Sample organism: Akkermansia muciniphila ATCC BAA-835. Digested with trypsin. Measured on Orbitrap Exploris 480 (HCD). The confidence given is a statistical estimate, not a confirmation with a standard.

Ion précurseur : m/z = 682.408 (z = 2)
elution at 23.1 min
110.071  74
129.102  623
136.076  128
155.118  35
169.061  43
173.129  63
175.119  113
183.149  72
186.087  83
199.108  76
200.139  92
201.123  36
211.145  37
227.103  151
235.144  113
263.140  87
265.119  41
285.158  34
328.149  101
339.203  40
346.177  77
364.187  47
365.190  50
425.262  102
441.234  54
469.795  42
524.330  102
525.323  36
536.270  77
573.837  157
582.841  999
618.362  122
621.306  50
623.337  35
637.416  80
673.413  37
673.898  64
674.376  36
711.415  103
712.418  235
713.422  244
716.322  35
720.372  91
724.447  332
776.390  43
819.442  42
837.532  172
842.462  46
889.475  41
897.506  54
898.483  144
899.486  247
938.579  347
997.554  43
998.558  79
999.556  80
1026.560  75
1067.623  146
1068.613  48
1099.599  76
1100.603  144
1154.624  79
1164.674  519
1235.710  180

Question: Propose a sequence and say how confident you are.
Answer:
#1 KAPETLSLVHLR | confident

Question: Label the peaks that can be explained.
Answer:
m/z 110.071: Imm-H
m/z 173.129: internal LS-CO
m/z 175.119: y1
m/z 199.108: internal PE-CO
m/z 200.139: b2
m/z 201.123: internal LS
m/z 227.103: internal PE
m/z 328.149: internal PET
m/z 425.262: y3
m/z 441.234: internal PETL
m/z 469.795: y8(2+)
m/z 524.330: y4
m/z 573.837: y10-H2O(2+)
m/z 582.841: y10(2+)
m/z 618.362: y11(2+)
m/z 623.337: b6-NH3
m/z 637.416: y5
m/z 673.898: precursor-NH3(2+)
m/z 724.447: y6
m/z 837.532: y7
m/z 938.579: y8
m/z 1067.623: y9
m/z 1164.674: y10
m/z 1235.710: y11

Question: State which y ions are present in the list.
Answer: y1, y3, y4, y5, y6, y7, y8, y9, y10 and y11.